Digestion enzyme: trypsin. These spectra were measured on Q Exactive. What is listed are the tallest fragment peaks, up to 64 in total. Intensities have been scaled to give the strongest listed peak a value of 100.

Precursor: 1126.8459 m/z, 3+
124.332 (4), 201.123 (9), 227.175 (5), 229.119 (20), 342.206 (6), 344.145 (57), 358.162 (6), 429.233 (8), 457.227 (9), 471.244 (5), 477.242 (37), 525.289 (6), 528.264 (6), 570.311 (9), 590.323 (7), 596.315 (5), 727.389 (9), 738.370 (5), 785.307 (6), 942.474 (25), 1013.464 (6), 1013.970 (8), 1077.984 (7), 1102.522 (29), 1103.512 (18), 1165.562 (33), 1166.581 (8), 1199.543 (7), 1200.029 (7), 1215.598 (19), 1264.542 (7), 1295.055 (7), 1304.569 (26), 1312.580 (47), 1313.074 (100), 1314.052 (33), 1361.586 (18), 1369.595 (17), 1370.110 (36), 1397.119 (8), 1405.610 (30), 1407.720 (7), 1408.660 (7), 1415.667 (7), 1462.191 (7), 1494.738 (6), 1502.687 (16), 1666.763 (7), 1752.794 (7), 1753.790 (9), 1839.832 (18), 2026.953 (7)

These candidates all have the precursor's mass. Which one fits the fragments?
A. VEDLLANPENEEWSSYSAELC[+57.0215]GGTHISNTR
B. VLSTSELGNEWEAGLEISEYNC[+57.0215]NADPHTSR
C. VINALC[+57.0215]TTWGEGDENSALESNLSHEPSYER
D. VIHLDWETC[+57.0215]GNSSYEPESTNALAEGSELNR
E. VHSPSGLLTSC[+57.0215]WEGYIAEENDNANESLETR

A, that is, VEDLLANPENEEWSSYSAELC[+57.0215]GGTHISNTR.

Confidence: very strong, 99%
Ion assignments: 201.123 (a2); 227.175 (int. LL); 229.119 (b2); 344.145 (b3); 358.162 (int. EDL); 429.233 (a4); 457.227 (b4); 471.244 (int. EDLL); 477.242 (y4); 570.311 (b5); 590.323 (y5); 727.389 (y6); 738.370 (b7-NH3); 785.307 (int. PENEEW); 942.474 (y9); 1013.464 (y18^2+); 1013.970 (y18^2+ 13C); 1077.984 (y19^2+); 1102.522 (y10); 1199.543 (y21^2+); 1215.598 (y11); 1312.580 (y23^2+); 1313.074 (y23^2+ 13C); 1369.595 (y24^2+); 1415.667 (y13); 1502.687 (y14); 1752.794 (y16); 1753.790 (y16 13C); 1839.832 (y17)